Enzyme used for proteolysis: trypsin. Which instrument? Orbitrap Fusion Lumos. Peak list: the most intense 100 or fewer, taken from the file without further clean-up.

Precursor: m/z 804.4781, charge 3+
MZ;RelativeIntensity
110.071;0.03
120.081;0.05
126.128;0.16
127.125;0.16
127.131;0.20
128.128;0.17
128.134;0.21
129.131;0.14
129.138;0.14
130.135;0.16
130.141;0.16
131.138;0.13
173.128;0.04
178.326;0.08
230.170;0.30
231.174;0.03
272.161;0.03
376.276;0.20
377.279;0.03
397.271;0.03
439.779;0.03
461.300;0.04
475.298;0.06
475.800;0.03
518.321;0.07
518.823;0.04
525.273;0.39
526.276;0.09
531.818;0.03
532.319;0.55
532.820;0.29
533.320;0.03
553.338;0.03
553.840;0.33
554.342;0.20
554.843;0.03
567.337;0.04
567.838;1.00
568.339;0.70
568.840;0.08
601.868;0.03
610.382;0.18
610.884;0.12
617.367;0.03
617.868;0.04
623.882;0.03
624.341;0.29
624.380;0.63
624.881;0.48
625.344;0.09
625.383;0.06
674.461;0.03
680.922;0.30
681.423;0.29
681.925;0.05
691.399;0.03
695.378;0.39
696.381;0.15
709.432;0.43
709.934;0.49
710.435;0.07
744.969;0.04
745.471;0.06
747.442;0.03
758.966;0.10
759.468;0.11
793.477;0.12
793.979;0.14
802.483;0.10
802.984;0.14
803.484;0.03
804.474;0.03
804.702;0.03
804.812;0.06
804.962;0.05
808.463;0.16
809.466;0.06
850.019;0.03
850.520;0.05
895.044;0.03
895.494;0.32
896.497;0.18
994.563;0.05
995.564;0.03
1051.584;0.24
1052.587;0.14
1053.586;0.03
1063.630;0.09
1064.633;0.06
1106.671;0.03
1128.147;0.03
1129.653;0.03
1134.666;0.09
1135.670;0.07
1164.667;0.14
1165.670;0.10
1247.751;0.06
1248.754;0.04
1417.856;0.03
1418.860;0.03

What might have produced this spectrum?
{"[+229.1629]-SK[+229.1629]FGANAILGVSLAVC[+45.9877]K[+229.1629]": "high"}

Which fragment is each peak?
y1 at 376.276; y2 at 525.273; y3 at 624.341; y4 at 695.378; y5 at 808.463; y6 at 895.494; y7 at 994.563; y8 at 1051.584; y9 at 1164.667; b2 at 674.461; b4 2+ at 439.779; b5 2+ at 475.298; b6 at 1063.630; b6 2+ at 532.319; b7 at 1134.666; b7 2+ at 567.838; b8 at 1247.751; b8 2+ at 624.380; b9 2+ at 680.922; b10 at 1417.856; b10 2+ at 709.432; b11 2+ at 758.966; b12 2+ at 802.483; b12-H2O 2+ at 793.477; b13-H2O 2+ at 850.019; a7 at 1106.671; precursor 3+ at 804.474; int(SLA) at 272.161; imm(F) at 120.081; intact tag at 230.170; tag reporter at 126.128; tag reporter at 127.125; tag reporter at 127.131; tag reporter at 128.128; tag reporter at 128.134; tag reporter at 129.131; tag reporter at 129.138; tag reporter at 130.135; tag reporter at 130.141; tag reporter at 131.138; intact tag 13C at 231.174; y1 13C at 377.279; b5 2+ 13C at 475.800; y2 13C at 526.276; b6 2+ 13C at 532.820; b6 2+ 13C2 at 533.320; b7 2+ 13C at 568.339; b7 2+ 13C2 at 568.840; b8 2+ 13C at 624.881; y3 13C at 625.344; b8 2+ 13C2 at 625.383; b9 2+ 13C at 681.423; b9 2+ 13C2 at 681.925; y4 13C at 696.381; b10 2+ 13C at 709.934; b10 2+ 13C2 at 710.435; b11 2+ 13C at 759.468; b12-H2O 2+ 13C at 793.979; b12 2+ 13C at 802.984; b12 2+ 13C2 at 803.484; precursor 3+ 13C at 804.812; y5 13C at 809.466; b13-H2O 2+ 13C at 850.520; y6 13C at 896.497; y7 13C at 995.564; y8 13C at 1052.587; y8 13C2 at 1053.586; b6 13C at 1064.633; b7 13C at 1135.670; y9 13C at 1165.670; b8 13C at 1248.754; b10 13C at 1418.860

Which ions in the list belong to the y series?
y1, y2, y3, y4, y5, y6, y7, y8 and y9.